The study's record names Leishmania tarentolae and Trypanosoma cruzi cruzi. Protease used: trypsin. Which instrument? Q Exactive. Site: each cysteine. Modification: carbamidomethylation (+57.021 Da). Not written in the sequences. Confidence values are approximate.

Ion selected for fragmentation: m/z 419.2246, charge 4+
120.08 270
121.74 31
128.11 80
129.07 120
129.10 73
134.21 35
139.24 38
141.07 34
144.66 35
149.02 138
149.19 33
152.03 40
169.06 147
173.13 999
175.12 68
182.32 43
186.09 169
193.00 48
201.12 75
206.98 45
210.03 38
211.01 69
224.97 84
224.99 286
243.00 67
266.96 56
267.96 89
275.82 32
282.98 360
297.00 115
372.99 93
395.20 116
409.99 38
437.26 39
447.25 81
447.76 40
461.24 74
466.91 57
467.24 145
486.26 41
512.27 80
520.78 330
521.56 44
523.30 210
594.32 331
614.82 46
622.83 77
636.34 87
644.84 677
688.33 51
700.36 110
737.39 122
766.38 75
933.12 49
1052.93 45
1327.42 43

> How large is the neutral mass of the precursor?
Taking the proton mass 1.00728 off the m/z and then multiplying by 4 gives 1672.869 Da.

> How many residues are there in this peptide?
14 residues in total.

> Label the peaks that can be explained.
175.12 -> y1 +R | 395.20 -> y3 +YG | 523.30 -> y4 +K | 737.39 -> y6 +VD | 447.25 -> y7 2+ +R | 520.78 -> y8 2+ +F | 594.32 -> y9 2+ +F | 644.84 -> y10 2+ +T | 201.12 -> b2 +SL | 512.27 -> y8-NH3 2+ | 636.34 -> y10-NH3 2+ | 700.36 -> y11-NH3 2+ | 173.13 -> a2 | 186.09 -> int(GQ) | 120.08 -> imm(F)

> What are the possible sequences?
* SLGQTFFRVDKYGR: 0.99

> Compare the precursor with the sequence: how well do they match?
Taking 419.2244 as the calculated m/z, the error equals +0.5 ppm.

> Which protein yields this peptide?
Uncharacterized protein (C3747_4g696, A0A2V2XQQ4, Trypanosoma cruzi), residues 360 to 373; number of other genes with the same peptide: 3.

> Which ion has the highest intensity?
The identity of the m/z 173.13 peak is a2: the first 2 residues (SL), charge 1+, minus CO.

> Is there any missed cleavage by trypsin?
Yes, 2: after R8 and K11.